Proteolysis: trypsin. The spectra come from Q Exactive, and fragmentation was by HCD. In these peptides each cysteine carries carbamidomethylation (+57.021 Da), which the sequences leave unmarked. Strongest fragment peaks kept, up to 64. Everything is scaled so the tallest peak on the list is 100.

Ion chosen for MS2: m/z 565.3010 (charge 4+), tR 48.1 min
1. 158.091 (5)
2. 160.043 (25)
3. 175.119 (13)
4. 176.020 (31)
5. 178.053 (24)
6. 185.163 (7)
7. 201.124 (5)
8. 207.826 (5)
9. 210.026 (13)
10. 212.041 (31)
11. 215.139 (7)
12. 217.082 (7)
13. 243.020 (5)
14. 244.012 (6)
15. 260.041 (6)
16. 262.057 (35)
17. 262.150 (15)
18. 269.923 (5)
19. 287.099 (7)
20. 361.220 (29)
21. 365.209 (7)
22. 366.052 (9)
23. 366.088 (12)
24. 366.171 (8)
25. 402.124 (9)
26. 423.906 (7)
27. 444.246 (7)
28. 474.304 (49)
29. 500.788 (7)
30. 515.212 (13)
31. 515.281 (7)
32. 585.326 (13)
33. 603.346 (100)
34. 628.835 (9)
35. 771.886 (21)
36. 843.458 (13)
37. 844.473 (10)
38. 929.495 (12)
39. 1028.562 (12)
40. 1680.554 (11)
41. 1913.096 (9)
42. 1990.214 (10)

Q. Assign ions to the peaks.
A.
ion	m/z
y1-NH3	158.091
y1	175.119
b2	217.082
y2	262.150
int. DGN	287.099
y3	361.220
int. DGND	402.124
b4	444.246
y4	474.304
y5	603.346
b11^2	628.835
b14^2	771.886
b8	929.495
b9	1028.562

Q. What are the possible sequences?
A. SEKVKDEIVLDGNDIELVSR
Estimated confidence: high

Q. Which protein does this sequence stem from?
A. Large ribosomal subunit protein uL6z/uL6y (RPL9B, P49209), residues 140 to 159; the same sequence is also encoded elsewhere (other genes: 4).

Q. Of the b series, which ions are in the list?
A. b2, b4, b8, b9, b11 and b14.